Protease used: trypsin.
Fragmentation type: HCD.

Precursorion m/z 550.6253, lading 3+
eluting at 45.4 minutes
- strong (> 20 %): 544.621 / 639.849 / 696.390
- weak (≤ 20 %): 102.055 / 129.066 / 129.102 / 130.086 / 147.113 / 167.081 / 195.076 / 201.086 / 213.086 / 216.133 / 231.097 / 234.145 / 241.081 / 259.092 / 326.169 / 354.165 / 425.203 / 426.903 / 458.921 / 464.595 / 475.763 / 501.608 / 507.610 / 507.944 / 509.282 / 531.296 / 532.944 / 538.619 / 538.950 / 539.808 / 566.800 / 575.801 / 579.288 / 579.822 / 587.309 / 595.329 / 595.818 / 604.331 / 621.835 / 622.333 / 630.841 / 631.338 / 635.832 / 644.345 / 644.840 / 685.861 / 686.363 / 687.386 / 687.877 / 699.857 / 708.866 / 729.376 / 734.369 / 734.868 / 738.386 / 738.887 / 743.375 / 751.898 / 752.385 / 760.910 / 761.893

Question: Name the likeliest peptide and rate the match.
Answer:
  EEIAEYRRQLQSK, 0.99

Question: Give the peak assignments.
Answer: 102.055 (a(1)); 129.102 (y(1)-H2O); 130.086 (y(1)-NH3); 147.113 (y(1)); 201.086 (internal-AE); 216.133 (y(2)-H2O); 231.097 (a(2)); 234.145 (y(2)); 241.081 (b(2)-H2O); 259.092 (b(2)); 354.165 (b(3)-H2O); 425.203 (b(4)-H2O); 426.903 (y(10)+++); 464.595 (y(11)+++); 507.610 (y(12)+++); 507.944 (y(12)+++ isotope); 531.296 (y(8)-NH3++); 539.808 (y(8)++); 544.621 (p-H2O+++); 579.288 (b(9)-H2O++); 595.329 (y(9)-H2O++); 595.818 (y(9)-NH3++); 604.331 (y(9)++); 630.841 (y(10)-H2O++); 631.338 (y(10)-NH3++); 635.832 (b(10)-H2O++); 639.849 (y(10)++); 644.840 (b(10)++); 687.386 (y(11)-H2O++); 687.877 (y(11)-NH3++); 696.390 (y(11)++); 699.857 (b(11)-H2O++); 708.866 (b(11)++); 743.375 (b(12)-H2O++); 752.385 (b(12)++); 760.910 (y(12)++)